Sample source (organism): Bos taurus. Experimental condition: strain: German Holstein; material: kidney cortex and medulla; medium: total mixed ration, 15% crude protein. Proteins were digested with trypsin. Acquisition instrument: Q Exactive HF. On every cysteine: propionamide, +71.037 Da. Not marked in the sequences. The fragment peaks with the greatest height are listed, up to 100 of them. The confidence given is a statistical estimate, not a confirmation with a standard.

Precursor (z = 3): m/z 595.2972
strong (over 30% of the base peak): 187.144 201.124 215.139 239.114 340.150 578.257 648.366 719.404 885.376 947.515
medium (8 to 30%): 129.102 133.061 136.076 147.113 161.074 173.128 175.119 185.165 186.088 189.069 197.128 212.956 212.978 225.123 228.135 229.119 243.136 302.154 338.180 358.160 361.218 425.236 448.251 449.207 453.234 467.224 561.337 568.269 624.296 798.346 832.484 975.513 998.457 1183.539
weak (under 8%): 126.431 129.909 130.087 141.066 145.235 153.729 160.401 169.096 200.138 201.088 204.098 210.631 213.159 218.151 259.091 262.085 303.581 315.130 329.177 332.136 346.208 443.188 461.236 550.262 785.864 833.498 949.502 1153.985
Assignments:
y1-H2O 129.102
y1-NH3 130.087
immonium Y 136.076
y1 147.113
a2 161.074
b2 189.069
y2-H2O 200.138
y2-NH3 201.124
y2 218.151
b3 302.154
int. DQA 315.130
y3-NH3 329.177
y3 346.208
y7^2 443.188
y4 461.236
y5 624.296
y6 798.346
y7 885.376
y8 998.457
y10 1183.539
Suggested sequence: GMLVTVGQLSCYDQAK, 99%
Mods: only the fixed ones | Calculated monoisotopic mass: 1782.8644 Da | Intensity explained: 23% | Cleavages seen: 11 of 15 | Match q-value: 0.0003 | Organism: Bos taurus | Residues whose order the peaks leave open: G1-M2, V4-V6, G7-Q8
Probably co-isolated: ELDLASLSSVR, 2+, precursor 595.32. Ions: y1 175.119, b2 243.136, b3 358.160, y3 361.218, y4 448.251, y5 561.337, y6 648.366, y7 719.404, y8 832.484, y9 947.515